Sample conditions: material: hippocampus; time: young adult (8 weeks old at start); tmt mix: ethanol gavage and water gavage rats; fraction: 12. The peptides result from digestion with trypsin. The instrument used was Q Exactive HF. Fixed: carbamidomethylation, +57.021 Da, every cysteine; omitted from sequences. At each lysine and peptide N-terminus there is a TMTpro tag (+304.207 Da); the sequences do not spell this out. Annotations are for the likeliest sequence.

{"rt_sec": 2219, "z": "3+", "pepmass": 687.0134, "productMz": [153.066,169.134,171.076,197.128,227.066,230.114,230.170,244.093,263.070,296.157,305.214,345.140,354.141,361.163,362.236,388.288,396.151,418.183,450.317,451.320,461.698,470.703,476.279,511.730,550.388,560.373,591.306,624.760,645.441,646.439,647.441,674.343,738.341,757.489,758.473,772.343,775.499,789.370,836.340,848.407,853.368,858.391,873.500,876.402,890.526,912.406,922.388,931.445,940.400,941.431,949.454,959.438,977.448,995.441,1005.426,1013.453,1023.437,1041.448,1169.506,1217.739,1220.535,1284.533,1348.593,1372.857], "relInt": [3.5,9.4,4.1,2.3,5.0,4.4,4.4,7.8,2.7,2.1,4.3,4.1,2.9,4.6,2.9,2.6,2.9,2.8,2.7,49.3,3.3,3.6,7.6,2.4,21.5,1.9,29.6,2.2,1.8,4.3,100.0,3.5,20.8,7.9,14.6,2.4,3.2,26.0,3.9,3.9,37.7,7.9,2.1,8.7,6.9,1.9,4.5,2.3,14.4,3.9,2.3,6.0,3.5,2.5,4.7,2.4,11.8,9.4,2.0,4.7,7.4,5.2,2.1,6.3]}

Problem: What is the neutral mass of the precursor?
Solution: (m/z − 1.00728) × 3 = 2058.018 Da.

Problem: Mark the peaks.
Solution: 451.320 = y_1, 550.388 = y_2, 647.441 = y_3, 775.499 = y_4, 890.526 = y_5, 362.236 = b_1, 476.279 = b_2, 591.306 = b_3, 738.341 = b_4, 853.368 = b_5, 940.400 = b_6, 1041.448 = b_7, 1169.506 = b_8, 1284.533 = b_9, 757.489 = y_4-18, 758.473 = y_4-17, 873.500 = y_5-17, 674.343 = b_4-64, 789.370 = b_5-64, 836.340 = b_5-17, 876.402 = b_6-64, 922.388 = b_6-18, 977.448 = b_7-64, 1023.437 = b_7-18, 1220.535 = b_9-64, 1348.593 = b_10-64, 912.406 = a_6, 1013.453 = a_7, 169.134 = internal PV-28, 197.128 = internal PV, 230.114 = internal TQ, 244.093 = internal QD, 263.070 = internal DM[Oxidation], 345.140 = internal TQD, 305.214 = tag ion

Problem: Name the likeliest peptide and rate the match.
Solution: GNDM[Oxidation]DSTQDQPVK (prob. 0.99)

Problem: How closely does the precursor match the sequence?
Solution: -0.1 ppm, based on a calculated m/z of 687.0134.

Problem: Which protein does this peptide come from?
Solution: Glycylpeptide N-tetradecanoyltransferase 1 (Nmt1, Q8K1Q0), residues 68 to 80.

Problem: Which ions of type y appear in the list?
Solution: y1, y2, y3, y4 and y5.

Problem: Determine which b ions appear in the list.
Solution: b1, b2, b3, b4, b5, b6, b7, b8 and b9.